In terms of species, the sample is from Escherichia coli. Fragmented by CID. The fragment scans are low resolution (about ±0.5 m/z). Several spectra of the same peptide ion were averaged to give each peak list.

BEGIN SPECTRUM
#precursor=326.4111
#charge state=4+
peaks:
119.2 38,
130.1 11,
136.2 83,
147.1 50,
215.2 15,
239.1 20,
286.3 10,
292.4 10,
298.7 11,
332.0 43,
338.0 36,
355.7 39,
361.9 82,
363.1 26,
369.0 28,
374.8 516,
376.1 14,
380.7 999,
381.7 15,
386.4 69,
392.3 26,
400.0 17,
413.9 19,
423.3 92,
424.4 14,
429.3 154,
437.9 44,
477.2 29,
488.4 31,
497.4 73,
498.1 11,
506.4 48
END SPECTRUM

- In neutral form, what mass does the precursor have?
  1301.615 Da, calculated as (m/z − 1.00728) × 4.

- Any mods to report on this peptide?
  No.

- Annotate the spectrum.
  147.1 (y1) | 477.2 (y4) | 239.1 (y4++) | 437.9 (y7++) | 506.4 (y8++) | 361.9 (y9+++) | 380.7 (y10+++) | 429.3 (b4) | 374.8 (y10-H2O+++) | 136.2 (imm(Y))

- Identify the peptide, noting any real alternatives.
  1. YGAHIFHTNDK, 0.99

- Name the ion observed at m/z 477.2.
  The ion y4 gives the peak at m/z 477.2; it corresponds to the last 4 residues (TNDK), charge 1+.

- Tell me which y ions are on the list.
  y1, y4, y7, y8, y9 and y10.

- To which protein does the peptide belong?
  UDP-galactopyranose mutase (glf, P37747), residues 53 to 63.